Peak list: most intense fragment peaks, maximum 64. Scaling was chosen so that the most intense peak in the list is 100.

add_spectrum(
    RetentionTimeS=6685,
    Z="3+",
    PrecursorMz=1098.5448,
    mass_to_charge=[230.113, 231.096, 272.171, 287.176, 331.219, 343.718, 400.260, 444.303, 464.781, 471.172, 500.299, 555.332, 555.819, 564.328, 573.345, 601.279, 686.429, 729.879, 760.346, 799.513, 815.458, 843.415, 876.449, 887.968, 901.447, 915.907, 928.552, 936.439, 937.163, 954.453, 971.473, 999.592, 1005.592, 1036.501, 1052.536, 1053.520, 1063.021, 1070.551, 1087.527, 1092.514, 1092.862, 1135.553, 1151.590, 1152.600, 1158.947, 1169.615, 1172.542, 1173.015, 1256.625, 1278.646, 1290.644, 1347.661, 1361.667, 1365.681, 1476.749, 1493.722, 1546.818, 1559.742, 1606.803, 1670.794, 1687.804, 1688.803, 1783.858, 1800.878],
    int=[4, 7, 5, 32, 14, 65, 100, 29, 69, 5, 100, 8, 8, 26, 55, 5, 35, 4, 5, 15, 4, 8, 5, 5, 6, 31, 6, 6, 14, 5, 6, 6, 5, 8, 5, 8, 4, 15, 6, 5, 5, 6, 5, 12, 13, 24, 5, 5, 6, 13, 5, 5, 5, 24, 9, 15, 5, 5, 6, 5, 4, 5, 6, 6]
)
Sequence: QTEELNKQVVSSSEQLQSC[+47.9847]QAEIIELRR
ID confidence: 90%
Alternatives: none
Modified residues: trioxidation on C19
Elemental formula: C134H229N41O53S
Calculated mass: 3292.6205 Da
Precursor error: -2.4 ppm
Bonds covered: 20 of 27
Precursor neutral mass: 3292.613 Da
Annotated peaks:
230.113	b2
231.096	TE internal
287.176	y4^2+
331.219	y2
343.718	y5^2+
400.260	y6^2+
444.303	y3
464.781	y7^2+
471.172	b4-NH3
500.299	y8^2+
555.332	y4-H2O
555.819	y9-NH3^2+
564.328	y9^2+
573.345	y4
601.279	b5
686.429	y5
799.513	y6
843.415	b7
928.552	y7
954.453	b8-NH3
971.473	b8
999.592	y8
1052.536	b9-H2O
1053.520	b9-NH3
1063.021	y18^2+
1070.551	b9
1092.862	precursor-NH3^3+
1151.590	b10-H2O
1152.600	b10-NH3
1169.615	b10
1256.625	b11
1278.646	y10
1347.661	y11-H2O
1365.681	y11
1493.722	y12
1559.742	b14
1606.803	y13
1670.794	b15-NH3
1687.804	b15
1688.803	b15 isotope
1783.858	b16-NH3
1800.878	b16

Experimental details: The study covers Homo sapiens and Mus musculus. Proteolytic enzyme: trypsin. Instrument: Q Exactive.